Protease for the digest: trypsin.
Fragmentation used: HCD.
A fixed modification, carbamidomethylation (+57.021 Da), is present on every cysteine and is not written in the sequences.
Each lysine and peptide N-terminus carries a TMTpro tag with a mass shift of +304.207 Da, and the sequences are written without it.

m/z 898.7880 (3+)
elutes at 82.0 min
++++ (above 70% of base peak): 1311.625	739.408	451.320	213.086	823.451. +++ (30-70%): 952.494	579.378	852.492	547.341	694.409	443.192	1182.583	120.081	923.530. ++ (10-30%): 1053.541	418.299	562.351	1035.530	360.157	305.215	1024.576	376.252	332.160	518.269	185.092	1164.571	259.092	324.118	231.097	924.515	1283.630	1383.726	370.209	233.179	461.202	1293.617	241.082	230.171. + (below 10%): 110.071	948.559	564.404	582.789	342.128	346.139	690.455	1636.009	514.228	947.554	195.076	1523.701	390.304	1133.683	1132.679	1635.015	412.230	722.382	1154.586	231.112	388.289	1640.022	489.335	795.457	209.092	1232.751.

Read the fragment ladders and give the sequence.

Precursor neutral mass is 2693.342 Da (m/z 898.7880, charge state 3+).

Starting from water plus a proton (19.018), the y series reads from the C-terminus:
y1 451.320: +432.302 = K(+304.21)
y2 579.378: +128.058 = Q
y3 739.408: +160.030 = C(+57.02)
y4 852.492: +113.084 = L/I
y5 923.530: +71.038 = A
y6 1024.576: +101.046 = T
y? 1383.726: +359.150 = a stretch of undetermined residues
From the last y ion up to MH+: 1310.62 = a stretch of undetermined residues

b series (read from the N-terminus; start 1.007, a proton):
b1 418.299: +417.292 = L/I with the terminal +304.21
b2 547.341: +129.042 = E
b3 694.409: +147.068 = F
b4 823.451: +129.042 = E
b5 952.494: +129.043 = E
b6 1053.541: +101.047 = T
b7 1182.583: +129.042 = E
b8 1311.625: +129.042 = E
b10 1523.701: +212.076 = a gap that fits D + P (order open)

Across the two ladders, b 1523.701 to the complement of y 1024.576: 147.08 = F

Sequence with mass gaps: LEFEETEE[212.076 Da]FTALCQK. I and L are not distinguished.

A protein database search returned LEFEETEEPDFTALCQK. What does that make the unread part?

The gap of 212.076 is PD, calculated 212.080.
The peptide's calculated mass is 2693.339 Da.

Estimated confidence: confident, 99%
Fragment annotation: 120.081 [immonium F], 185.092 [PD-CO internal], 213.086 [PD internal], 231.097 [ET internal], 241.082 [EE-H2O internal], 259.092 [EE internal], 305.215 [tag ion], 324.118 [EPD-H2O internal], 342.128 [EPD internal], 360.157 [PDF internal], 370.209 [y3++], 390.304 [a1], 418.299 [b1], 451.320 [y1], 461.202 [PDFT internal], 547.341 [b2], 562.351 [y2-NH3], 579.378 [y2], 694.409 [b3], 722.382 [y3-NH3], 739.408 [y3], 795.457 [a4], 823.451 [b4], 852.492 [y4], 923.530 [y5], 952.494 [b5], 1024.576 [y6], 1035.530 [b6-H2O], 1053.541 [b6], 1154.586 [a7], 1164.571 [b7-H2O], 1182.583 [b7], 1283.630 [a8], 1293.617 [b8-H2O], 1311.625 [b8], 1383.726 [y9], 1523.701 [b10]